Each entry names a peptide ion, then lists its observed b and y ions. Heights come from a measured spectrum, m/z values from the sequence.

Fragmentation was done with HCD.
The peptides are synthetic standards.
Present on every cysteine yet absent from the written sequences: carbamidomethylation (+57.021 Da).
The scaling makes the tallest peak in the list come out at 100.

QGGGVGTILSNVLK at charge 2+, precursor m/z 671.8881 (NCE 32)
147.113 39 y1
186.087 17 b2
243.109 7 b3
260.197 54 y2
300.130 16 b4
359.265 13 y3
399.199 13 b5
456.220 2 b6
473.308 13 y4
557.268 2 b7
560.340 51 y5
670.352 3 b8
673.424 55 y6
783.436 2 b9
786.508 29 y7
887.556 21 y8
944.578 100 y9
984.511 2 b11
1043.646 8 y10
1083.579 2 b12
1100.667 6 y11
1157.689 13 y12
1196.663 2 b13
1214.710 9 y13

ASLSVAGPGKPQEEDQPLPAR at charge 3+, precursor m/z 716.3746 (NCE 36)
159.076 11 b2
172.108 2 y3^2
175.119 8 y1
246.156 1 y2
272.160 5 b3
277.176 1 y5^2
343.209 26 y3
359.193 9 b4
456.293 3 y4
458.261 2 b5
529.298 1 b6
553.346 34 y5
640.318 8 y11^2
676.346 1 b14^2
681.404 37 y6
704.365 6 y12^2
732.876 1 y13^2
781.402 13 y14^2
796.431 8 y7
809.913 10 y15^2
845.431 10 y16^2
894.966 3 y17^2
925.474 8 y8
1054.516 9 y9
1182.575 5 y10
1279.628 100 y11
1407.723 2 y12
1464.744 3 y13
1561.797 1 y14

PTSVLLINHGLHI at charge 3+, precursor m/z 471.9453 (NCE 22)
132.102 33 y1
199.108 26 b2
269.161 10 y2
288.666 6 y5^2
345.688 8 y6^2
382.245 3 y3
385.208 3 b4
402.230 10 y7^2
439.266 10 y4
458.772 13 y8^2
488.285 4 b9^2
498.292 9 b5
515.314 22 y9^2
516.795 13 b10^2
564.848 8 y10^2
573.338 5 b11^2
576.325 9 y5
608.364 100 y11^2
611.376 20 b6
641.867 25 b12^2
658.888 73 y12^2
690.368 18 y6
803.452 12 y7
916.536 5 y8
1029.620 4 y9